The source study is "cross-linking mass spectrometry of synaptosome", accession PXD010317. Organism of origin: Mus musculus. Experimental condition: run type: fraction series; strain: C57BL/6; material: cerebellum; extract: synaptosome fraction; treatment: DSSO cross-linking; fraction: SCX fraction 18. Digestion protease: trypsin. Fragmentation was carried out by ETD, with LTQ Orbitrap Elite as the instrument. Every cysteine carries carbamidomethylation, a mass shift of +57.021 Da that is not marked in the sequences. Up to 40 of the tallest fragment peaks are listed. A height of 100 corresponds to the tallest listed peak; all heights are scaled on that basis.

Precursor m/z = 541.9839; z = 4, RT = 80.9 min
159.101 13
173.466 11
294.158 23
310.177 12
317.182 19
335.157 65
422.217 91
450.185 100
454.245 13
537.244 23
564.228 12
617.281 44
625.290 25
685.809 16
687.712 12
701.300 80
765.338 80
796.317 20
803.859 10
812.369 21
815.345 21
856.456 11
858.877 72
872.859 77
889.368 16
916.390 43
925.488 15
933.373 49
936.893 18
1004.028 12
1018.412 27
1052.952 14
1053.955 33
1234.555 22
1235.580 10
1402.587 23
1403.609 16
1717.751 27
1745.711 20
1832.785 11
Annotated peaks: 310.18 (y2), 294.16 (z2), 422.22 (z3), 537.24 (z4), 765.34 (z6), 617.28 (z10²⁺), 685.81 (z11²⁺), 858.88 (z14²⁺), 916.39 (z15²⁺), 335.16 (c3), 450.19 (c4), 564.23 (c5), 796.32 (c7), 933.37 (c8), 701.30 (c12²⁺), 815.35 (c14²⁺), 872.86 (c15²⁺), 936.89 (c16²⁺), 1018.41 (c17²⁺), 1234.56 (z10+H), 1717.75 (z14+H), 1832.79 (z15+H)
Peptide call: TSEDNMTHMVTHMPDQYK
Chance of being right: 0.99
Also possible: none
Elemental formula: C89H137N25O32S3
Theoretical neutral mass: 2163.9024 Da
Precursor mass error: +1.9 ppm
Bonds covered: 10 of 17
Protein match: Rho GTPase-activating protein 21 (Arhgap21, Q6DFV3)
Measured neutral mass: 2163.906 Da